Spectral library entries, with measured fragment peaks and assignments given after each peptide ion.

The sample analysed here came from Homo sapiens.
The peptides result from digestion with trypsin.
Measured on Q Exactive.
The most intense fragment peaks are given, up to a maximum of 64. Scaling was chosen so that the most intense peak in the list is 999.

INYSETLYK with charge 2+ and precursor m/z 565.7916
101.071 171
102.055 69 (imm. E)
110.071 92
112.087 64
115.087 80
120.081 453
127.086 275
129.066 82
129.102 514 (y1-H2O)
130.086 388 (y1-NH3)
136.075 999 (imm. Y)
141.102 203
143.081 63
143.118 103
147.113 536 (y1)
155.081 224
155.117 109
158.091 96
169.134 73
171.076 319
173.128 68
175.119 469
183.112 614
186.087 67
187.071 84
193.097 282
200.139 206 (a2)
201.123 286
207.111 80
211.107 344 (b2-NH3)
215.139 223
217.081 87
221.091 66
228.133 633 (b2)
229.118 92
249.160 74
250.118 193
278.112 95
300.118 223 (int(SET-H2O))
310.175 662 (y2)
318.128 229 (int(SET))
380.144 99 (int(YSE))
413.204 79
423.259 168 (y3)
463.180 190
481.193 172 (int(YSET))
524.306 220 (y4)
542.185 85
577.294 94
584.294 68
592.810 311
641.339 367
653.350 67 (y5)
661.334 105
669.844 388
673.287 64
735.372 345
740.379 340 (y6)
771.409 65
903.441 229 (y7)
904.433 68
1000.445 71
1017.484 233 (y8)
1167.563 97
Probability correct: 99%